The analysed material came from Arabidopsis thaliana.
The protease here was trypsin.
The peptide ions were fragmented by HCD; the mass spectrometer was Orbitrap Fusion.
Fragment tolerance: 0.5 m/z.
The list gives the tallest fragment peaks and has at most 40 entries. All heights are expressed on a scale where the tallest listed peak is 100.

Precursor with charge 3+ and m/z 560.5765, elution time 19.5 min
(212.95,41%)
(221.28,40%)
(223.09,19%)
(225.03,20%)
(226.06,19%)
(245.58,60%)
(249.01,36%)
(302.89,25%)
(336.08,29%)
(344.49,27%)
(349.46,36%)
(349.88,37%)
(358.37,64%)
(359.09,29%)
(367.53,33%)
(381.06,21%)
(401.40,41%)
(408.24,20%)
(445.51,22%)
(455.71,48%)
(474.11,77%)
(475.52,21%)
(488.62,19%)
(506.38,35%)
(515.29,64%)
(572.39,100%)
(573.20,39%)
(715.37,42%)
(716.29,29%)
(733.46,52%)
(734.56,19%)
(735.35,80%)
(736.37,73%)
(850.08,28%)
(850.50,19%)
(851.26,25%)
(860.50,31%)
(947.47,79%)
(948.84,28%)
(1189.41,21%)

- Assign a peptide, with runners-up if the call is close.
  EHSHQNPDYGNPER (firm, 99%)

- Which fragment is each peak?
  401.40: y3 | 515.29: y4 | 572.39: y5 | 735.35: y6 | 850.50: y7 | 947.47: y8 | 474.11: y8²⁺ | 1189.41: y10 | 733.46: b6 | 367.53: b6²⁺ | 336.08: b3-H2O | 715.37: b6-H2O | 573.20: y5 13C | 734.56: b6 13C

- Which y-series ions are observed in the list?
  y3, y4, y5, y6, y7, y8 and y10.

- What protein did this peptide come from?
  Protein CHROMATIN REMODELING 8 (CHR8, Q9ZV43), residues 712 to 725; it is shared, with other genes numbering 3.

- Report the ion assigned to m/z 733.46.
  The peak at m/z 733.46 is b6: the first 6 residues (EHSHQN), charge 1+.

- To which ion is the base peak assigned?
  The ion y5 gives the peak at m/z 572.39; it corresponds to the last 5 residues (GNPER), charge 1+.